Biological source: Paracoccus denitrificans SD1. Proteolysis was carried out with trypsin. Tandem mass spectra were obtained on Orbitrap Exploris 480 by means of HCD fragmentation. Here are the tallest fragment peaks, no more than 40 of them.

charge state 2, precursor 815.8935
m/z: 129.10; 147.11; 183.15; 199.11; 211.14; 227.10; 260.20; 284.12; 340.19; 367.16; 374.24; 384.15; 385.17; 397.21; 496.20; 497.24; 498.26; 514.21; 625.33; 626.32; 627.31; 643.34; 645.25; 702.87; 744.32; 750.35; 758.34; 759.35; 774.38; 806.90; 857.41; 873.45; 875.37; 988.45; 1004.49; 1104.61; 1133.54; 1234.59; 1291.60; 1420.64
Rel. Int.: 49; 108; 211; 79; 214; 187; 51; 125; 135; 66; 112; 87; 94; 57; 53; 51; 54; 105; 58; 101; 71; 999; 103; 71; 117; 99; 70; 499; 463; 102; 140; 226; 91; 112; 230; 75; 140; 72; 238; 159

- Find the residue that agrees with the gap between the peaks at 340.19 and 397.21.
  The gap equals 57.02 and corresponds to glycine (G), which has a residue mass of 57.02.

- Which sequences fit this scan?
  LPEGTEMVMPGDNLK, probability 0.99

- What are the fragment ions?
  - 147.11: y1
- 260.20: y2
- 374.24: y3
- 643.34: y6
- 774.38: y7
- 873.45: y8
- 1004.49: y9
- 1133.54: y10
- 1234.59: y11
- 1291.60: y12
- 1420.64: y13
- 759.35: y14^2
- 211.14: b2
- 340.19: b3
- 397.21: b4
- 498.26: b5
- 758.34: b7
- 857.41: b8
- 988.45: b9
- 129.10: y1-H2O
- 625.33: y6-H2O
- 626.32: y6-NH3
- 750.35: y14-H2O^2
- 183.15: a2
- 806.90: precursor-H2O^2
- 199.11: int(PE-CO)
- 227.10: int(PE)
- 284.12: int(PEG)
- 384.15: int(PGDN)
- 385.17: int(PEGT)
- 497.24: int(PGDNL)
- 514.21: int(PEGTE)
- 645.25: int(PEGTEM)

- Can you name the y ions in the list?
  y1, y2, y3, y6, y7, y8, y9, y10, y11, y12, y13 and y14.

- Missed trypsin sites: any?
  Count: 0.